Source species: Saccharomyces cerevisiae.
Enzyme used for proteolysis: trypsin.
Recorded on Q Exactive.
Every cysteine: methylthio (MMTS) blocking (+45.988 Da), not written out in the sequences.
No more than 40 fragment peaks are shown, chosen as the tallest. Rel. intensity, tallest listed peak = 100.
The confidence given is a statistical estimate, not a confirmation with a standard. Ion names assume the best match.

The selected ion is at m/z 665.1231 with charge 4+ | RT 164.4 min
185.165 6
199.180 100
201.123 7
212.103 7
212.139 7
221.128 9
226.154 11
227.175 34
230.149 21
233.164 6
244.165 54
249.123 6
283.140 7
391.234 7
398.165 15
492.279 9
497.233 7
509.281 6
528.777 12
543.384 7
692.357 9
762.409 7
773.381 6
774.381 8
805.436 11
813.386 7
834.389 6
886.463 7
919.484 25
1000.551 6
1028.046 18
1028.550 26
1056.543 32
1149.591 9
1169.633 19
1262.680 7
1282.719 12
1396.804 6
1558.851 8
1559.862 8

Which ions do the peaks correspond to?
244.17 → y2 +PK
391.23 → y3 +F
492.28 → y4 +T
692.36 → y6 +AE
805.44 → y7 +L
919.48 → y8 +N
1056.54 → y9 +H
528.78 → y9^2+
1169.63 → y10 +I
1282.72 → y11 +L
1558.85 → y13 +YL
1028.05 → y18^2+
227.18 → b2 +LL
1000.55 → b9
1262.68 → b11 +VY
226.15 → y2-H2O
199.18 → a2
212.10 → int(PN)
212.14 → int(TK-H2O)
221.13 → int(FT-CO)
230.15 → int(TK)
249.12 → int(FT)
283.14 → int(PNA)
398.17 → int(PNAD)
497.23 → int(PNADV)
1028.55 → y18^2+ isotope
1559.86 → y13 isotope

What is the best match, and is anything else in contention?
LLFTKPNADVYLLIHNLAETFPK (confidence 99%)

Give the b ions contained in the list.
b2, b9 and b11.

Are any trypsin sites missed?
There are none.